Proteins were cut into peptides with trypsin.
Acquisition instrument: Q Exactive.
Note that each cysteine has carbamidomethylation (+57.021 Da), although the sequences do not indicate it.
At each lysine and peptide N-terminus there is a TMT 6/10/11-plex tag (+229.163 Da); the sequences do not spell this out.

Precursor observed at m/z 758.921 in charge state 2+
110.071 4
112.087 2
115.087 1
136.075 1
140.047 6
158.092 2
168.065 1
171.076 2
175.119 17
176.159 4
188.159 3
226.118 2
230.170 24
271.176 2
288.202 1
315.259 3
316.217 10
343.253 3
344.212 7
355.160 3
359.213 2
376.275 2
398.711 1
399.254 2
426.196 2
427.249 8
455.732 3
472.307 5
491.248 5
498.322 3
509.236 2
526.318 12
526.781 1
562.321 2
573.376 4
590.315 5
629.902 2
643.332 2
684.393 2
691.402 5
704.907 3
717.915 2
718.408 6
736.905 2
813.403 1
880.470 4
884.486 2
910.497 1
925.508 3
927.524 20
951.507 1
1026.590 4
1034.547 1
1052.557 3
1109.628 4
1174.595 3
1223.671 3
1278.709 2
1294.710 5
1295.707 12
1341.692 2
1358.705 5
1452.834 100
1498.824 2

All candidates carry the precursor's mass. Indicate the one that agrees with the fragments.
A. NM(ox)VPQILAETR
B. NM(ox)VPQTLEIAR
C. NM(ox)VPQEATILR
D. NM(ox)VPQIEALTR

Option: C; peptide: NM(ox)VPQEATILR.

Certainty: 99%
Ions assigned: 112.087 -> imm R-NH3; 158.092 -> y1-NH3; 175.119 -> y1; 230.170 -> intact tag; 271.176 -> y2-NH3; 288.202 -> y2; 316.217 -> a1; 344.212 -> b1; 355.160 -> internal PQE; 426.196 -> internal PQEA; 427.249 -> b2-CH4SO; 491.248 -> b2; 526.318 -> b3-CH4SO; 562.321 -> a3; 573.376 -> y5; 590.315 -> b3; 880.470 -> b6-CH4SO; 910.497 -> y8-NH3; 927.524 -> y8; 951.507 -> b7-CH4SO; 1026.590 -> y9; 1052.557 -> b8-CH4SO; 1109.628 -> y10-CH4SO